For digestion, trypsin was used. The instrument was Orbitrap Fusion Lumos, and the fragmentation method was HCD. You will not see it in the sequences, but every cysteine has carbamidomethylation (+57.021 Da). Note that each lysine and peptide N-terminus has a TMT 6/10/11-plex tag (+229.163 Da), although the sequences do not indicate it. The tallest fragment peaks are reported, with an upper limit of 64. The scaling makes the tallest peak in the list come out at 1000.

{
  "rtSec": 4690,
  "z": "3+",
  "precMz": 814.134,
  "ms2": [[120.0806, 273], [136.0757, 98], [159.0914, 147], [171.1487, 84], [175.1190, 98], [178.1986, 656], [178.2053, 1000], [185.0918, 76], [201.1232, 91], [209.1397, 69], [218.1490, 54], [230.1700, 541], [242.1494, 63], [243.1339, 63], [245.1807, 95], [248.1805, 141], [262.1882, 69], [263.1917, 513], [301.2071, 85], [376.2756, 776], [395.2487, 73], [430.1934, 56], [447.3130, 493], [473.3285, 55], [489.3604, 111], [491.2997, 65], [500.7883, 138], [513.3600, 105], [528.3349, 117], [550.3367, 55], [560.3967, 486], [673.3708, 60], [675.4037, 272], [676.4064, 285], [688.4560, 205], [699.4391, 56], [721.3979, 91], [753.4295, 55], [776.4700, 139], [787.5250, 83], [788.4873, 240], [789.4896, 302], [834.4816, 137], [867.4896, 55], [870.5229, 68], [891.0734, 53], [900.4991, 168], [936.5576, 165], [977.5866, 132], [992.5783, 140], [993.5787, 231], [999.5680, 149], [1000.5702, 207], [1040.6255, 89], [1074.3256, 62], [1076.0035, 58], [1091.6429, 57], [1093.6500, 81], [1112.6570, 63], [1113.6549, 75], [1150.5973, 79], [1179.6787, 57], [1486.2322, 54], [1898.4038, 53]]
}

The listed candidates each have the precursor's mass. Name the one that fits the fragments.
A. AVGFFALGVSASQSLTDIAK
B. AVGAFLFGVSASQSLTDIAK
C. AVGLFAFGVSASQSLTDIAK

Best fit: B

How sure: 99%
Identified fragments: 120.0806: immonium F; 230.1700: tag ion; 301.2071: b1; 376.2756: y1; 447.3130: y2; 528.3349: b4; 560.3967: y3; 675.4037: b5; 753.4295: y13++; 776.4700: y5; 788.4873: b6; 992.5783: b8; 1091.6429: b9